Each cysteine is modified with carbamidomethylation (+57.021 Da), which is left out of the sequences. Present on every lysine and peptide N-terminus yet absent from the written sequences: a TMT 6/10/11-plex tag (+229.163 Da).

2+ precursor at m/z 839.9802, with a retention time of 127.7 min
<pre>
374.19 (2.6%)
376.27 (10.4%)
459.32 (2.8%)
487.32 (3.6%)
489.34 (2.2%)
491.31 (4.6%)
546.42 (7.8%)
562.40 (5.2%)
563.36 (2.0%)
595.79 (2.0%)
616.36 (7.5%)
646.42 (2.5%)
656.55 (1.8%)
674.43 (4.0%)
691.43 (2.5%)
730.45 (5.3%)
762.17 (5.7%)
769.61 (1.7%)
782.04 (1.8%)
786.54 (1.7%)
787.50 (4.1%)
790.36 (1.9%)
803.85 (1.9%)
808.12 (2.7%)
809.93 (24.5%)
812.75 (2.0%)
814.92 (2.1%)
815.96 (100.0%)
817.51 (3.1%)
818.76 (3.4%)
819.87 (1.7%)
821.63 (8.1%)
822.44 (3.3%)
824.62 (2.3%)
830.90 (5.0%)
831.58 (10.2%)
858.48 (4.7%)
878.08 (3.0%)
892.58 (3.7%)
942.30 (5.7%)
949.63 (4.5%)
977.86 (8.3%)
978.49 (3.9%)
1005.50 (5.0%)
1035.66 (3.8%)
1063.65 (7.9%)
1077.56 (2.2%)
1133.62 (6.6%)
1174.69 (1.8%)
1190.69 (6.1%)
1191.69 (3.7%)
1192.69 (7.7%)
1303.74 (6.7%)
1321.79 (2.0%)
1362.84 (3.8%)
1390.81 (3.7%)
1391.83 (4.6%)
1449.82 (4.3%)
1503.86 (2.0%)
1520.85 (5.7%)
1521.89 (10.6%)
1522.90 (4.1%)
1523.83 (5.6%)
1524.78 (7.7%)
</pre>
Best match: SGIENGAFQGLK
Estimated confidence: firm, 99%
Modified residues: only the fixed ones; Elemental formula: C69[13C]8H125N17[15N]2O22; Theoretical neutral mass: 1677.9456 Da; Intensity explained: 32%; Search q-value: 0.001; Source protein: Decorin (Dcn, P28654); Species: Mus musculus; Precursor neutral mass: 1677.946 Da; Peptide ends: one end was not made by the enzyme
Labelled peaks: 376.27 (y1); 821.63 (y5); 1063.65 (y8); 546.42 (y3); 1192.69 (y9); 616.36 (b4); 1303.74 (b11); 1133.62 (b9); 1190.69 (b10); 730.45 (b5); 1005.50 (b8); 858.48 (b7); 949.63 (y7); 787.50 (b6); 674.43 (y4); 1362.84 (y11); 892.58 (y6); 1191.69 (b10 isotope); 487.32 (b3); 822.44 (y5 isotope); 459.32 (a3); 374.19 (b2); 489.34 (y2); 656.55 (y4-H2O); 1174.69 (y9-H2O)

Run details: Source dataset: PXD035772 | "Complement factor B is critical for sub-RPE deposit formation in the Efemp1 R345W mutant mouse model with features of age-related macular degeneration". organism=Mus musculus. Enzyme used for proteolysis: trypsin. Setup: Orbitrap Fusion Lumos, CID. Fragments were measured at unit resolution, so match them within 0.5 m/z.